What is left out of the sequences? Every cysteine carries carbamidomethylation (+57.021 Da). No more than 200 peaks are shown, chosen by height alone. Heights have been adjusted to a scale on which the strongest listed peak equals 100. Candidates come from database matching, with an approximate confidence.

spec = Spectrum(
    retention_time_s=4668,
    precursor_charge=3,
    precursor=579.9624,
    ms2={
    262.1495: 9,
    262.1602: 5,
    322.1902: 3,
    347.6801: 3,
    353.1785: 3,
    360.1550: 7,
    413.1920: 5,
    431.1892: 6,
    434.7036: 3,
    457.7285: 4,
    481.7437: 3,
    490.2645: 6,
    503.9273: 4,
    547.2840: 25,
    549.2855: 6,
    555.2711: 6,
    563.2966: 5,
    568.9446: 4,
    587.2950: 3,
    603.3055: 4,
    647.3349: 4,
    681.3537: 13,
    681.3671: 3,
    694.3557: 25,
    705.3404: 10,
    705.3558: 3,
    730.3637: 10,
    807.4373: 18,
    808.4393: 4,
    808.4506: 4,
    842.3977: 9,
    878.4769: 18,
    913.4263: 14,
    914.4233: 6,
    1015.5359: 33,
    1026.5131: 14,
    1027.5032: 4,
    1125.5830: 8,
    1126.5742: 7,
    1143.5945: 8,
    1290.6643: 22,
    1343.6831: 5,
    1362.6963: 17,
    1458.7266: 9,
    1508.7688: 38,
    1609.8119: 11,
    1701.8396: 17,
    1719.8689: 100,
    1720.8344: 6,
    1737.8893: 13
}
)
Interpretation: QTFAFQHALFGLDSR (confidence 0.99)
Modified residues: none
Calculated monoisotopic mass: 1736.8635 Da
Mass error: +1.1 ppm
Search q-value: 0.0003
Order taken from the database: F3-A4, S14-R15
Fragment matches:
1508.77	y13
1015.54	y9
547.28	y5
694.36	y6
1290.66	y11
807.44	y7
878.48	y8
913.43	b8-H2O
1026.51	b9-H2O
681.35	b12²⁺
1609.81	y14
705.34	b6-H2O
730.36	b13-NH3²⁺
1458.73	b13-H2O
842.40	b7-H2O
262.15	y2
1143.59	y10
1125.58	y10-H2O
360.16	b3-NH3
431.19	b4-NH3
490.26	y4
914.42	b8-H2O 13C
413.19	FQH internal
1343.68	b12-H2O
563.30	y10-H2O²⁺
808.44	y7 13C
1027.50	b9-NH3
347.68	y6²⁺
587.30	b10-H2O²⁺
322.19	HAL internal

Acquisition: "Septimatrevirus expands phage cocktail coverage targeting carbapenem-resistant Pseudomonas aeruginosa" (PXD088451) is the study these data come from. The digest was prepared with trypsin. Mass spectrometer: timsTOF HT.